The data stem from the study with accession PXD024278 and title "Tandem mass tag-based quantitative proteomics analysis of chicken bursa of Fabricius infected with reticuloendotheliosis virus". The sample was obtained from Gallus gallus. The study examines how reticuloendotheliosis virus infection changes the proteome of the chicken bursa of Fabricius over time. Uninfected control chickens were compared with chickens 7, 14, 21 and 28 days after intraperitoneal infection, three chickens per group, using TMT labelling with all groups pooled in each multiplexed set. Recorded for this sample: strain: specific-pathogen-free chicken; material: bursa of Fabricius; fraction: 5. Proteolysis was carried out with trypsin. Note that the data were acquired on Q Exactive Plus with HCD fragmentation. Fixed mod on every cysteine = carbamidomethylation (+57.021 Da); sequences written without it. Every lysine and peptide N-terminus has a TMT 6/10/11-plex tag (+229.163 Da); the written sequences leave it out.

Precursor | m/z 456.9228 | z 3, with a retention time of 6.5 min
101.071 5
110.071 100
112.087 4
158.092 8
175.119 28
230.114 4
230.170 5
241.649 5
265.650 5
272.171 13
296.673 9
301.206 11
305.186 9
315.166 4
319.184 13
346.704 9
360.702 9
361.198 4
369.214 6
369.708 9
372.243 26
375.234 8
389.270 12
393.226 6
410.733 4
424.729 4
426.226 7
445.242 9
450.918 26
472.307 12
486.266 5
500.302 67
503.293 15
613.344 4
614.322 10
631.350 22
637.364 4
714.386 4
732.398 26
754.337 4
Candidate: AAQHTQQSIR (prob. 99%)
Formula: C54[13C]4H98N19[15N]O18 | Error: -0.5 ppm | Share of listed intensity explained: 82% | Cleavages seen: 8 of 9 | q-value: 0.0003
Identified fragments: y1 175.12; y3 375.23; y4 503.29; y5 631.35; y6 732.40; b1 301.21; b2 372.24; b3 500.30; b4 637.36; b4^2+ 319.18; b5^2+ 369.71; y1-17 158.09; y4-17 486.27; y5-18 613.34; y5-17 614.32; y6-18 714.39; y7-18^2+ 426.23; b5-18^2+ 360.70; b5-17^2+ 361.20; b6-18^2+ 424.73; a3 472.31; p-18^3+ 450.92; int. TQ 230.11; imm(Q) 101.07; imm(H) 110.07; imm(R-17) 112.09; cleaved tag 230.17